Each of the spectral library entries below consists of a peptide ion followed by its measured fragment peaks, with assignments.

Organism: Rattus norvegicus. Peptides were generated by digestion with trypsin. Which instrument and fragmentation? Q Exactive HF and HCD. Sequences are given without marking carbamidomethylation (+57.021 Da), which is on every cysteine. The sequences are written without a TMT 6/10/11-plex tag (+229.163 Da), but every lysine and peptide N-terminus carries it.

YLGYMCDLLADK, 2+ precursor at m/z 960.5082
	[107.967]=174
	[110.072]=171
	[120.081]=235
	[230.170]=838 = whole tag
	[304.293]=201
	[316.204]=115
	[376.276]=813 = y1
	[393.234]=303 = b1
	[475.347]=121
	[506.319]=153 = b2
	[553.786]=124
	[562.341]=107 = y3
	[563.344]=108 = b3
	[631.398]=329
	[670.371]=101
	[692.889]=121
	[713.837]=140
	[726.399]=151 = b4
	[788.501]=225 = y5
	[799.490]=999
	[824.398]=112
	[836.431]=131
	[846.454]=145
	[847.451]=295
	[870.435]=98
	[896.447]=103
	[907.467]=107
	[908.483]=114
	[912.464]=121
	[923.470]=215
	[932.511]=106
	[1067.620]=116
	[1132.500]=149 = b7
	[1133.526]=115
	[1177.605]=100
	[1178.611]=119
	[1414.707]=152 = y10
	[1544.720]=117 = b11
	[1762.874]=162
	[1765.894]=152
Certainty: secure

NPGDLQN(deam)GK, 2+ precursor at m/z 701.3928
	[107.967]=65
	[110.072]=99
	[169.134]=100
	[175.120]=107
	[176.160]=59
	[197.128]=81
	[217.315]=71
	[217.335]=51
	[230.171]=505 = whole tag
	[248.181]=69
	[268.166]=49
	[273.211]=53
	[304.308]=54
	[316.220]=124 = a1
	[337.188]=49
	[344.214]=722 = b1
	[376.276]=149 = y1
	[433.298]=999 = y2
	[475.343]=55
	[502.314]=55
	[529.787]=215 = y8(2+)
	[548.325]=200 = y3
	[559.288]=103
	[613.315]=364 = b4
	[630.332]=299
	[669.879]=108
	[673.381]=103
	[676.383]=64 = y4
	[692.382]=103 = p-H2O(2+)
	[692.881]=179 = p-NH3(2+)
	[720.374]=123
	[726.397]=71 = b5
	[789.467]=253 = y5
	[854.461]=122 = b6
	[961.487]=178
	[969.482]=405 = b7
	[1058.570]=362 = y8
	[1243.651]=103
	[1244.652]=175
	[1248.640]=69
Certainty: secure

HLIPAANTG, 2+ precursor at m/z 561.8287
	[100.113]=63
	[102.056]=76
	[110.072]=418 = imm H
	[136.076]=87
	[141.102]=89 = internal PA-CO
	[159.077]=92 = y2-H2O
	[169.098]=189 = internal PA
	[175.120]=307
	[177.087]=153 = y2
	[216.098]=95 = internal NT
	[216.890]=205
	[217.317]=67
	[217.336]=75
	[230.171]=456 = whole tag
	[240.135]=161 = internal PAA
	[248.181]=174
	[273.120]=131 = y3-H2O
	[274.104]=65 = y3-NH3
	[290.146]=217
	[354.178]=169 = internal PAAN
	[367.229]=213 = b1
	[376.276]=427
	[381.248]=96 = b5(2+)
	[448.276]=220
	[449.216]=165
	[475.347]=182
	[480.313]=548 = b2
	[513.227]=102 = y6-NH3
	[529.804]=136
	[530.256]=69 = y6
	[534.349]=106
	[565.404]=66 = a3
	[574.413]=302
	[593.399]=999 = b3
	[619.369]=68
	[673.483]=141
	[697.391]=75
	[761.493]=132 = b5
	[832.524]=152 = b6
	[967.521]=80
Certainty: secure

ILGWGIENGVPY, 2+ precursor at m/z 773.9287
	[102.056]=17 = imm E
	[120.081]=44
	[172.071]=27 = internal NG
	[183.149]=20
	[216.604]=110
	[225.123]=18
	[226.081]=16
	[230.171]=56 = whole tag
	[279.134]=999 = y2
	[283.104]=15 = internal ENG-H2O
	[301.116]=22 = internal ENG
	[304.300]=19
	[315.260]=18 = a1
	[343.255]=50 = b1
	[354.167]=52
	[376.277]=55
	[425.204]=64
	[456.339]=76 = b2
	[489.360]=25
	[513.360]=49 = b3
	[524.272]=27
	[581.293]=27
	[585.329]=175
	[671.443]=23 = a4
	[694.362]=22
	[699.442]=73 = b4
	[756.463]=130 = b5
	[804.519]=131
	[841.547]=23 = a6
	[869.546]=111 = b6
	[998.591]=72 = b7
	[1008.613]=52
	[1112.623]=48
	[1141.651]=19
	[1169.655]=243 = b9
	[1223.725]=19
	[1240.721]=110 = a10
	[1251.694]=17 = b10-NH3
	[1268.724]=148 = b10
	[1270.707]=21
Certainty: secure

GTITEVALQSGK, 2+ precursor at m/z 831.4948
	[217.425]=193
	[230.170]=999 = whole tag
	[301.207]=277
	[376.275]=315 = y1
	[388.239]=419 = b2
	[433.298]=241 = y2
	[473.329]=805 = a3
	[501.324]=482 = b3
	[520.329]=435 = y3
	[560.365]=145
	[588.360]=152
	[602.369]=160 = b4
	[617.383]=288
	[648.386]=317 = y4
	[717.400]=400
	[730.471]=152
	[731.412]=457 = b5
	[761.480]=246 = y5
	[803.444]=377
	[809.481]=191
	[813.459]=127
	[821.987]=380
	[822.486]=671 = p-H2O(2+)
	[833.513]=178
	[901.519]=316 = b7
	[930.509]=141
	[931.545]=301
	[1014.604]=231 = b8
	[1044.602]=202
	[1060.620]=143 = y8
	[1101.612]=131
	[1142.670]=189 = b9
	[1160.654]=209
	[1161.663]=329 = y9
	[1188.644]=273
	[1432.817]=136
	[1502.864]=134
	[1503.853]=444
	[1504.862]=586
	[1508.839]=137
Certainty: secure